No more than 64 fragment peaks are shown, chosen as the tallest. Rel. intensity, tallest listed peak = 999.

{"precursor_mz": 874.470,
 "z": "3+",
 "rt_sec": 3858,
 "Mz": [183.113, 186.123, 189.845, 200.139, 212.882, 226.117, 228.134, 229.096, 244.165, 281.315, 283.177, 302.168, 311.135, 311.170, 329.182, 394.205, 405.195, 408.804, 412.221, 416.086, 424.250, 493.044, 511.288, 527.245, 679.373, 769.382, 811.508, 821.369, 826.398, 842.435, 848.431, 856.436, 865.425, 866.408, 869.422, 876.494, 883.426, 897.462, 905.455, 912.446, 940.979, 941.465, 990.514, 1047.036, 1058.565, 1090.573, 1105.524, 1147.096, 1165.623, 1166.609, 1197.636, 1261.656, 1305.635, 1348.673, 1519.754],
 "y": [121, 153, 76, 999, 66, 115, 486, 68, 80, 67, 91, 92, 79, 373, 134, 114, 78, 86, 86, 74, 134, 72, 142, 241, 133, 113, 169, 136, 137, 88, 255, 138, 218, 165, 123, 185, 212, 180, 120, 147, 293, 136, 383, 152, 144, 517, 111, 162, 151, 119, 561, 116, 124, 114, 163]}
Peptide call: NITLSLVANPSHLEAADPVVM[Oxidation]GKTK
How sure: highly likely
Molecular formula: C114H193N31O37S
Calculated monoisotopic mass: 2620.3894 Da
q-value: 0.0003
Measured neutral mass: 2620.388 Da
Explained peaks: internal GK 186.123, a2 200.139, b2 228.134, internal TLS 302.168, b3-H2O 311.170, b3 329.182, b4-H2O 424.250, b5-H2O 511.288, y6 679.373, y16²⁺ 848.431, b17-NH3²⁺ 865.425, y17²⁺ 905.455, y18²⁺ 940.979, y9 990.514, y20²⁺ 1047.036, y21-CH4SO²⁺ 1058.565, y21²⁺ 1090.573, y22²⁺ 1147.096, y23²⁺ 1197.636, y12 1261.656

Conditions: Taxonomy: Mus musculus. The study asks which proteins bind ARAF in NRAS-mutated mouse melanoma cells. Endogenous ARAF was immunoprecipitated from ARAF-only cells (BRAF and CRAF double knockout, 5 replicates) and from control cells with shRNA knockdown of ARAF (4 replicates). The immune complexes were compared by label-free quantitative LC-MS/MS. Experimental condition: strain: NRAS-mutated mouse melanoma cells; material: cultured melanoma cells; medium: HAM F-12 with 10% fetal bovine serum; extract: anti-ARAF immunoprecipitation, on-bead tryptic digest. Proteolytic enzyme: trypsin. The peptide ions were fragmented by HCD; the mass spectrometer was Q Exactive HF-X.